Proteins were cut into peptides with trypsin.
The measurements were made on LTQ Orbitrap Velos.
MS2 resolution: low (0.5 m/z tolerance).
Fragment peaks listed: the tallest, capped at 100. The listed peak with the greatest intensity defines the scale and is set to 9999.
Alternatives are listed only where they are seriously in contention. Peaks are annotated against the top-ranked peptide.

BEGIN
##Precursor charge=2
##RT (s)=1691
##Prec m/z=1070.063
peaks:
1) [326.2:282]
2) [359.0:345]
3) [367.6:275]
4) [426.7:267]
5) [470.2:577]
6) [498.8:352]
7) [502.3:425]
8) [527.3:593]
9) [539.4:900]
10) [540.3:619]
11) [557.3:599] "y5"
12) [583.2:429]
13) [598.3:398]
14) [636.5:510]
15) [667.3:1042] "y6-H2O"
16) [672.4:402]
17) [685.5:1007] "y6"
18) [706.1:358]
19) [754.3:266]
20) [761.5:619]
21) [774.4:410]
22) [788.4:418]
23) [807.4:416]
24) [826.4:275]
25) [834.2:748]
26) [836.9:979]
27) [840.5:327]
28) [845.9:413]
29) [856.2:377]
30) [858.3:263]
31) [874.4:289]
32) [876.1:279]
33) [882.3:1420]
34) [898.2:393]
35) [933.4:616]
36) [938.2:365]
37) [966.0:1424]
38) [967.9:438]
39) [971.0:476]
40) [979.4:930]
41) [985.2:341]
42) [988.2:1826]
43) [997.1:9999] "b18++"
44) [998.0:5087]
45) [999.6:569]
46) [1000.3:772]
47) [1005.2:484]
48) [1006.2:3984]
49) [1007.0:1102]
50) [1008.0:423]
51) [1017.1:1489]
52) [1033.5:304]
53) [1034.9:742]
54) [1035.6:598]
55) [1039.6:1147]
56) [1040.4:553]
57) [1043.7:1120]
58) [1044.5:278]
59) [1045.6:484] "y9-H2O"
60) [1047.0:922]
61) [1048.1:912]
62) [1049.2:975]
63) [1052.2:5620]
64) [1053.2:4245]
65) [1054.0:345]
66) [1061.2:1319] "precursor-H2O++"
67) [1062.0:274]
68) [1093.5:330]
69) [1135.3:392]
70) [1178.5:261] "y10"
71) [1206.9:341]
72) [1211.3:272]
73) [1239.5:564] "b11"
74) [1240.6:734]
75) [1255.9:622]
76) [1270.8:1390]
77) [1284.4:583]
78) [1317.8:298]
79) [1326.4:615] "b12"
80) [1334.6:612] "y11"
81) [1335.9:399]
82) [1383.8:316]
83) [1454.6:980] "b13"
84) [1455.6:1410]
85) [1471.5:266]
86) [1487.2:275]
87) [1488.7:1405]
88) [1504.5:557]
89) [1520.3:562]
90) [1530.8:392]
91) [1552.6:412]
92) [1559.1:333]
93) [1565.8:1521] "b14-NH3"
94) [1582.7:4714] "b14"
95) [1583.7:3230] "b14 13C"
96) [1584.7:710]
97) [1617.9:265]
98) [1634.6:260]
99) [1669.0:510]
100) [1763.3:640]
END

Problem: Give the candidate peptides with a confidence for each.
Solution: {"IGSTIFGERDYSKKPTPDK": "99%"}

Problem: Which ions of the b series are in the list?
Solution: b11, b12, b13, b14 and b18.

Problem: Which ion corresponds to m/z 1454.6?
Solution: At m/z 1454.6 the ion is b13, which denotes the first 13 residues (IGSTIFGERDYSK), charge 1+.